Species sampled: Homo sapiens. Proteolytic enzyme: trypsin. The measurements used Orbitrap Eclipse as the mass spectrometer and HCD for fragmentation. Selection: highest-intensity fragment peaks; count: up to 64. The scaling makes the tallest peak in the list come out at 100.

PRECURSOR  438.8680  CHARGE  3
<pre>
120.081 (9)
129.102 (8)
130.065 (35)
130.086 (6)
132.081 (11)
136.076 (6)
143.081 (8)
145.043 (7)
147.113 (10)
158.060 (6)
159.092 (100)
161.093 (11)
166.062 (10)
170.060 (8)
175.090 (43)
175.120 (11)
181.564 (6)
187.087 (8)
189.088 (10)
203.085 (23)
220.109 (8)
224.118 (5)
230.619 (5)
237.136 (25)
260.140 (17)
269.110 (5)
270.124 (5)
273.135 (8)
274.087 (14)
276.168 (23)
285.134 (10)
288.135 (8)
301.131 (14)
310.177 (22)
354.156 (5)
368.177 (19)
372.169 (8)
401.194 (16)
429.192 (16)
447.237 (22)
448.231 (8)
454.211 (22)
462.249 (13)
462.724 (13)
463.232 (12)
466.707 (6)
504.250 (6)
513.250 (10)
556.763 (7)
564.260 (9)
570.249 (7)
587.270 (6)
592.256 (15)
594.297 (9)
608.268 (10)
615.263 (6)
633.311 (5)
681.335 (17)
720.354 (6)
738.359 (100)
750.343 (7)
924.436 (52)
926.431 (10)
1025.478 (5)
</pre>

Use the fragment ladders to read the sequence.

Precursor m/z 438.8680, charge 3+, neutral mass 1313.582 Da.

The y series goes from the C-terminus, and its starting value is water plus a proton (19.018):
y1 147.113: +128.095 = K
y2 310.177: +163.064 = Y
y3 447.237: +137.060 = H
y4 594.297: +147.060 = F
y5 681.335: +87.038 = S
y6 738.359: +57.024 = G
y7 924.436: +186.077 = W
y8 1025.478: +101.042 = T
Subtract the last y ion from the whole peptide (MH+): 289.11 = an unassigned stretch

Reading, N- to C-terminus: [289.11]TWGSFHYK (unresolved stretches are given as masses).

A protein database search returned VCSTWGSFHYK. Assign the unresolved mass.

289.11 Da is VCS, whose residues add up to 289.110.
The peptide's calculated mass is 1313.586 Da.

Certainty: 99%
Ion assignments:
120.081	imm F
129.102	y1-18
130.086	y1-17
136.076	imm Y
147.113	y1
159.092	imm W
161.093	internal ST-28
175.090	a2
189.088	internal ST
203.085	b2
224.118	y3^2+
260.140	internal TW-28
270.124	internal TW-18
273.135	internal HY-28
285.134	internal FH
288.135	internal TW
301.131	internal HY
310.177	y2
354.156	internal SFH-18
372.169	internal SFH
429.192	internal GSFH
447.237	y3
454.211	y7-17^2+
462.724	y7^2+
504.250	y8-18^2+
513.250	y8^2+
556.763	y9^2+
594.297	y4
608.268	y10^2+
681.335	y5
720.354	y6-18
738.359	y6
924.436	y7
1025.478	y8